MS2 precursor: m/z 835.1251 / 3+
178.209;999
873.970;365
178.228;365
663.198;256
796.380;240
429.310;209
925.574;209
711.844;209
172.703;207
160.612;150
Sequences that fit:
1. SSSPTIALPMLLQALALSK[GG]EYR [tentative]
Precursor neutral mass: 2502.353 Da
Fragment assignments: 796.380 = y5; 873.970 = y14²⁺

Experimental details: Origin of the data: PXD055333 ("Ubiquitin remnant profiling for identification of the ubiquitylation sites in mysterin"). The sample was obtained from Homo sapiens. Sample details: strain: HEK293T; material: cells; genotype: mysterin RING finger and ATPase mutant (H4014N/K2426A/K2775A) overexpression; extract: K-ε-GG ubiquitin remnant peptide enrichment. Enzymatic digestion was performed using trypsin. The peptide ions were fragmented by HCD; the mass spectrometer was Orbitrap Fusion Lumos.